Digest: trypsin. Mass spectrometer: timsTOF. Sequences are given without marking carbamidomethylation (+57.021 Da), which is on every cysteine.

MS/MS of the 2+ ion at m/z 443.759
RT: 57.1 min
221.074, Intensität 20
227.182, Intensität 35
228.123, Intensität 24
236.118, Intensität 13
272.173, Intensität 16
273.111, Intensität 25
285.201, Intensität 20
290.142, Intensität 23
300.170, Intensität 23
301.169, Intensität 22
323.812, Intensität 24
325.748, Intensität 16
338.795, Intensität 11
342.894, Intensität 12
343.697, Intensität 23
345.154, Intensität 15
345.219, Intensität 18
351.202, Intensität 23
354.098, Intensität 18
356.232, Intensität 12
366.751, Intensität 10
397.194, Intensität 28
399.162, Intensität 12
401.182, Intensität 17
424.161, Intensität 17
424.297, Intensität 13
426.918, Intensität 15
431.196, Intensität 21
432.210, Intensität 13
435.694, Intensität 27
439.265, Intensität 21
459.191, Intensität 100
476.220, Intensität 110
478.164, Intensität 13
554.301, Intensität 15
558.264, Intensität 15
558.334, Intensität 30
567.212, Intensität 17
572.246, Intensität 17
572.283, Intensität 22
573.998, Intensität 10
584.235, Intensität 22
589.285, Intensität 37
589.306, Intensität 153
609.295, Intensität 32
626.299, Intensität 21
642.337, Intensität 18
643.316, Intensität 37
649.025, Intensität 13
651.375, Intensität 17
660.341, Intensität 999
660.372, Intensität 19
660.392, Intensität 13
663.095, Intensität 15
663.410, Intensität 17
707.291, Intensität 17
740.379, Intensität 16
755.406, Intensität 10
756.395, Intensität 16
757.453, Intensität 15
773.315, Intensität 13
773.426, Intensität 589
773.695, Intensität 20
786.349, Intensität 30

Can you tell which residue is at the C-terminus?
The residue is arginine (R).

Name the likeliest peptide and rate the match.
ILALWDR
Estimated probability: 0.99

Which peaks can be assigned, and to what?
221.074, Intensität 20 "?"
227.182, Intensität 35 "?"
228.123, Intensität 24 "?"
236.118, Intensität 13 "?"
272.173, Intensität 16 "internal LW-28"
273.111, Intensität 25 "?"
285.201, Intensität 20 "?"
290.142, Intensität 23 "y2"
300.170, Intensität 23 "internal LW"
301.169, Intensität 22 "?"
323.812, Intensität 24 "?"
325.748, Intensität 16 "?"
338.795, Intensität 11 "?"
342.894, Intensität 12 "?"
343.697, Intensität 23 "?"
345.154, Intensität 15 "?"
345.219, Intensität 18 "?"
351.202, Intensität 23 "?"
354.098, Intensität 18 "?"
356.232, Intensität 12 "?"
366.751, Intensität 10 "?"
397.194, Intensität 28 "?"
399.162, Intensität 12 "?"
401.182, Intensität 17 "?"
424.161, Intensität 17 "?"
424.297, Intensität 13 "?"
426.918, Intensität 15 "?"
431.196, Intensität 21 "?"
432.210, Intensität 13 "?"
435.694, Intensität 27 "?"
439.265, Intensität 21 "?"
459.191, Intensität 100 "y3-17"
476.220, Intensität 110 "y3"
478.164, Intensität 13 "?"
554.301, Intensität 15 "?"
558.264, Intensität 15 "?"
558.334, Intensität 30 "?"
567.212, Intensität 17 "?"
572.246, Intensität 17 "?"
572.283, Intensität 22 "y4-17"
573.998, Intensität 10 "?"
584.235, Intensität 22 "?"
589.285, Intensität 37 "?"
589.306, Intensität 153 "y4"
609.295, Intensität 32 "?"
626.299, Intensität 21 "?"
642.337, Intensität 18 "y5-18"
643.316, Intensität 37 "y5-17"
649.025, Intensität 13 "?"
651.375, Intensität 17 "?"
660.341, Intensität 999 "y5"
660.372, Intensität 19 "?"
660.392, Intensität 13 "?"
663.095, Intensität 15 "?"
663.410, Intensität 17 "?"
707.291, Intensität 17 "?"
740.379, Intensität 16 "?"
755.406, Intensität 10 "y6-18"
756.395, Intensität 16 "y6-17"
757.453, Intensität 15 "?"
773.315, Intensität 13 "?"
773.426, Intensität 589 "y6"
773.695, Intensität 20 "?"
786.349, Intensität 30 "?"

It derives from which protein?
NLR family pyrin domain containing 13 (NLRP13, G3MYV6), residues 136 to 142.

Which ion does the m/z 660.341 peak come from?
m/z 660.341 corresponds to y5, i.e. the last 5 residues (ALWDR), charge 1+.